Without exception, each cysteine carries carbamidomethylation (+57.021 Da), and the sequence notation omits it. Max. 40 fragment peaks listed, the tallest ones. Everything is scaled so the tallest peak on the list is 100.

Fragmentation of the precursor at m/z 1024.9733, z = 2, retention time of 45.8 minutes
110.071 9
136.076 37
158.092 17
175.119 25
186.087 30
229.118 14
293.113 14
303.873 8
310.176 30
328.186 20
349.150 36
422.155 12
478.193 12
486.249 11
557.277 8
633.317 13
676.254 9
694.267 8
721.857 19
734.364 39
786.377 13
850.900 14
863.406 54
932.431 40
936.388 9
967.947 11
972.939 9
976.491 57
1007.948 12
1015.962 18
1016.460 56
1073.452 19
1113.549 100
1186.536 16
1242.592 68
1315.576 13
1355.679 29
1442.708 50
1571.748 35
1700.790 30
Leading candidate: DDGSVYGQ[Deamidated]IHIEEESTIR
Certainty: 0.85
Next best: something unlisted, probability 0.15
Chemical formula: C86H133N23O35 | Calculated monoisotopic mass: 2047.9334 Da | Precursor mass error: -0.7 ppm | Bond coverage: 6 of 17 | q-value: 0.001 | Protein: Synemin (SYNM, O15061) | Protein positions: 845-862 | Protein's organism: Homo sapiens
Explained peaks:
110.071 9 imm(H)
136.076 37 imm(Y)
158.092 17 y1-NH3
175.119 25 y1
186.087 30 ?
229.118 14 ?
293.113 14 ?
303.873 8 ?
310.176 30 ?
328.186 20 ?
349.150 36 ?
422.155 12 ?
478.193 12 ?
486.249 11 ?
557.277 8 y9^2
633.317 13 ?
676.254 9 b7-H2O
694.267 8 b7
721.857 19 ?
734.364 39 y6
786.377 13 ?
850.900 14 ?
863.406 54 y7
932.431 40 ?
936.388 9 b9
967.947 11 ?
972.939 9 ?
976.491 57 y8
1007.948 12 ?
1015.962 18 precursor-H2O^2
1016.460 56 precursor-NH3^2
1073.452 19 b10
1113.549 100 y9
1186.536 16 b11
1242.592 68 ?
1315.576 13 b12
1355.679 29 y11
1442.708 50 ?
1571.748 35 ?
1700.790 30 ?

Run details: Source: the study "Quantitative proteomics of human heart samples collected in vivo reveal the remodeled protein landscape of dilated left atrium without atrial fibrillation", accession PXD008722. Organism: Homo sapiens. Protease: trypsin. Mass spectrometer Q Exactive, fragmentation HCD.